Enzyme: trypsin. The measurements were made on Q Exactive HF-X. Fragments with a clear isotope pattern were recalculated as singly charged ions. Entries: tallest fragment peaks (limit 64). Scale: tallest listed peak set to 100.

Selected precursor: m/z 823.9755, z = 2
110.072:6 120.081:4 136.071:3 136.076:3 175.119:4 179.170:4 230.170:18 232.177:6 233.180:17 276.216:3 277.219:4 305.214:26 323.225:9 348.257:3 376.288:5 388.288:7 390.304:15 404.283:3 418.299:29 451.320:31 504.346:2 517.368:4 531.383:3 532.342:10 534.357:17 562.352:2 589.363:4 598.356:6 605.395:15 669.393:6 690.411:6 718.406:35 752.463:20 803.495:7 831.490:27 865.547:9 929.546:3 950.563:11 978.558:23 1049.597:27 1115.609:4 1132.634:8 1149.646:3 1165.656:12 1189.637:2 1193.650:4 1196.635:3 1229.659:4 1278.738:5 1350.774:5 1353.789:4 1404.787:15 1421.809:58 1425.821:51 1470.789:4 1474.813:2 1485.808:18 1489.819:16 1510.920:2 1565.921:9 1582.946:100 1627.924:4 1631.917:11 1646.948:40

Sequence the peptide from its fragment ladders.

Precursor: m/z 823.9755; charge: 2+; neutral mass: 1645.936 Da.

The y ions, taken from the C-terminus, build up from water plus a proton (19.018):
y1 451.320: +432.302 = K(+304.21)
y2 598.356: +147.036 = M(+15.99)
y3 669.393: +71.037 = A
y5 929.546: +260.153 = a gap that may be F + L/I (this step gives no order)
y 1115.609: +186.063 = a gap that may be W, or A + D, or E + G (this step gives no order)
y 1229.659: +114.050 = N
Last y ion to MH+: 417.28 = L/I with the terminal +304.21

For the b series, read from the N-terminus and start from a proton (1.007):
b1 418.299: +417.292 = L/I with the terminal +304.21
b2 532.342: +114.043 = N
b3 589.363: +57.021 = G
b4 718.406: +129.043 = E
b5 831.490: +113.084 = L/I
b6 978.558: +147.068 = F
b7 1049.597: +71.039 = A
b8 1196.635: +147.038 = M(+15.99)
Whole peptide (MH+, less water) minus the last b ion: 432.30 = K(+304.21)

With a calculated mass of 1645.936 Da, [+304.2071]-LNGEIFAM[+15.9949]K[+304.2071] is the matched peptide. These steps cannot tell L from I.

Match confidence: very high, 99%
Explained peaks: immonium F 120.08, whole tag 305.21, a1 390.30, b1 418.30, y1 451.32, a2 504.35, b2 532.34, y2-CH4SO 534.36, b3 589.36, y2 598.36, y3-CH4SO 605.40, y3 669.39, a4 690.41, b4 718.41, y4-CH4SO 752.46, a5 803.50, b5 831.49, y5-CH4SO 865.55, y5 929.55, a6 950.56, b6 978.56, b7 1049.60, y7 1115.61, b8-CH4SO 1132.63, y8-CH4SO 1165.66, b8 1196.64, y8 1229.66, prec 1646.95